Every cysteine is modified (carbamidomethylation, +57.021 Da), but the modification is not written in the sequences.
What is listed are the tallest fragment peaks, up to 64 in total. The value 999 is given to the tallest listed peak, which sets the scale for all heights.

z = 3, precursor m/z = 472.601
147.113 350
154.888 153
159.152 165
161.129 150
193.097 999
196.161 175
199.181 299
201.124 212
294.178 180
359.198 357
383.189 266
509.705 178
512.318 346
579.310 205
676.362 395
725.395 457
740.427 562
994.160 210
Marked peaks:
ion	m/z
y1	147.113
y2	294.178
y5	579.310
y6	676.362
b4	512.318
b6	740.427
int. LDPG	383.189
Peptide: IRELLDPGLDFK [0.90]
Modified residues: none | Elemental formula: C65H106N16O19 | Calculated mass: 1414.7820 Da | Bonds covered: 5 of 11 | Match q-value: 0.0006 | Precursor neutral mass: 1414.781 Da | Stretches of unproven order: I1-L4, L5-D6, G8-D10

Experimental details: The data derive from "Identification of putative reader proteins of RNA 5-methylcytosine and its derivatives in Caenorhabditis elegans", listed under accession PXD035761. organism=Caenorhabditis elegans. Conditions of this sample: material: whole worm lysate, RNA bait pulldown; time: gravid adult; medium: NGM plates with E. coli HB101. Digest: trypsin. Data acquired on Q Exactive. Multiply charged fragments may be listed at their singly charged m/z, since the data were charge-deconvoluted.